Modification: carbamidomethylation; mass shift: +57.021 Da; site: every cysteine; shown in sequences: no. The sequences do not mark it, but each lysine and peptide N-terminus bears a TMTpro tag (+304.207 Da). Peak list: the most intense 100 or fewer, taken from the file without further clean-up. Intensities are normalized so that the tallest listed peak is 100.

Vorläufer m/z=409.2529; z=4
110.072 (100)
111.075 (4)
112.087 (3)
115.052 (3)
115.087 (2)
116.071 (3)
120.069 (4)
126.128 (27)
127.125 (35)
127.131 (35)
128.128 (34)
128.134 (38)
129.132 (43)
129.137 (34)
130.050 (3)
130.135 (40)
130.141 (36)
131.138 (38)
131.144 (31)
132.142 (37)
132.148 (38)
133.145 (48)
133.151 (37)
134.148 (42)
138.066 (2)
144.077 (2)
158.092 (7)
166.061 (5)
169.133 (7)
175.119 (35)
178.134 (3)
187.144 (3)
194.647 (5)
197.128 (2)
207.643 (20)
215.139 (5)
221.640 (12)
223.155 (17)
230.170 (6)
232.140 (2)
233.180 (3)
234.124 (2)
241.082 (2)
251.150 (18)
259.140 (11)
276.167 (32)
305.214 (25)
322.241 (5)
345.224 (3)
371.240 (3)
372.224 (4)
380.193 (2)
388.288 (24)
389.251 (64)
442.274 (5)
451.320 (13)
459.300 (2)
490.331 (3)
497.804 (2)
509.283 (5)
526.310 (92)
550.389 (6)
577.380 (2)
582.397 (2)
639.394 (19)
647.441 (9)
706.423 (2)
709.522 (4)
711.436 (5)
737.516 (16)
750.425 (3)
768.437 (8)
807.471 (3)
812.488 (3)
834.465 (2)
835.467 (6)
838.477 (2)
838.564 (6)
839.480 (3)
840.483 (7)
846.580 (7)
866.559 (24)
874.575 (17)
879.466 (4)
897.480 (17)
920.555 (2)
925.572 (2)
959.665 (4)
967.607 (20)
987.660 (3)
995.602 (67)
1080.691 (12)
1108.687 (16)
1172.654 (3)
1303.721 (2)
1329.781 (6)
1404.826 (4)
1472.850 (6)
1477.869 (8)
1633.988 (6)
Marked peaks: y1 +R (175.12), y2 +T (276.17), y3 +I (389.25), y4 +H (526.31), y5 +I (639.39), y6 +E (768.44), y7 +E (897.48), b1 +K (737.52), b2 +E (866.56), b3 +E (995.60), b4 +I (1108.69), y1-NH3 (158.09), y2-NH3 (259.14), y3-H2O (371.24), y3-NH3 (372.22), y4-NH3 (509.28), y6-H2O (750.43), y7-H2O (879.47), a1 (709.52), a2 (838.56), a3 (967.61), a4 (1080.69), precursor (1633.99), int(IT-CO) (187.14), int(IT-H2O) (197.13), int(IT) (215.14), int(IH-CO) (223.16), int(IH) (251.15), int(EIH) (380.19), imm. H (110.07), imm. R-NH3 (112.09), intact tag (305.21), reporter (126.13), reporter (127.13), reporter (127.13), reporter (128.13), reporter (128.13), reporter (129.13), reporter (129.14), reporter (130.14), reporter (130.14), reporter (131.14), reporter (131.14), reporter (132.14), reporter (132.15), reporter (133.15), reporter (133.15), reporter (134.15), imm. H isotope (111.08)
Peptide matches:
#1 KEEIHITR, 99%
Mods: only the fixed ones | Share of listed intensity explained: 83% | Cleavages seen: 7 of 7 | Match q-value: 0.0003 | Protein: Titin (TTN, A0A9F5I8Y1) | Protein's organism: Python bivittatus

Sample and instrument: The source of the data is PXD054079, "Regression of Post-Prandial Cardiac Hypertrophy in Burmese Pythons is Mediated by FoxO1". Taxonomy: Python bivittatus. Cleavage enzyme: trypsin. Spectra were acquired on Q Exactive HF-X. Where isotope peaks gave a fragment's charge, it was converted to its singly charged m/z.